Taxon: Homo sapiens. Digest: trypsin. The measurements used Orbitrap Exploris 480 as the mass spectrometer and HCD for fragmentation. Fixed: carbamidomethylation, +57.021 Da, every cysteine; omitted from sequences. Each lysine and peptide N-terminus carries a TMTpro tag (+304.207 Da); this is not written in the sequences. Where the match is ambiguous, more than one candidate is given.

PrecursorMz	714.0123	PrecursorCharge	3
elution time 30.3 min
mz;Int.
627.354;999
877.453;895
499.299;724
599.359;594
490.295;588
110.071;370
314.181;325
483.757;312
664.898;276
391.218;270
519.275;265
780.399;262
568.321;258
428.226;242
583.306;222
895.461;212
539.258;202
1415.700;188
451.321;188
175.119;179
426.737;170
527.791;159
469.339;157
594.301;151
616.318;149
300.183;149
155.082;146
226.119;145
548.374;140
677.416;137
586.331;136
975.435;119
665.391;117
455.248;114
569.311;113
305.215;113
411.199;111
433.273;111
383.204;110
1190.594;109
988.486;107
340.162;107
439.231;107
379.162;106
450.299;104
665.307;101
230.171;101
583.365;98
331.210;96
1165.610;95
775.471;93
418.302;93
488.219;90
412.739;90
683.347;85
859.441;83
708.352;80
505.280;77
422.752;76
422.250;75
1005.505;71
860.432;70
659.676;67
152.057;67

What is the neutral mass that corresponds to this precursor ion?
2139.015 Da, obtained as 3 × (m/z − 1.00728).

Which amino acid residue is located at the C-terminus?
It is arginine (R).

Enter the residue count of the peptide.
Residue count: 20.

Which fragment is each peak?
175.119 y1 +R
331.210 y3 +GV
499.299 y5 +PA
975.435 y9
488.219 y9(2+)
433.273 b2 +GA
490.295 b3 +G
627.354 b4 +H
314.181 b4(2+)
391.218 b6(2+) +PG
426.737 b7(2+) +A
455.248 b8(2+) +G
483.757 b9(2+) +G
519.275 b10(2+) +A
1165.610 b11 +Q
583.306 b11(2+)
568.321 y6-98
683.347 y7-98
780.399 y8-98
877.453 y9-98
439.231 y9-98(2+)
1005.505 y10-98
1190.594 y13-98
1415.700 y16-98
708.352 y16-98(2+)
599.359 a4
155.082 int(PG)
226.119 int(QP)
340.162 int(PGAGG)
411.199 int(PGAGGA)
110.071 H immonium
305.215 whole tag

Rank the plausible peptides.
{"GAGHPGAGGAQPPDS[Phospho]PAGVR": "99%"}

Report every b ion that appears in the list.
b2, b3, b4, b6, b7, b8, b9, b10 and b11.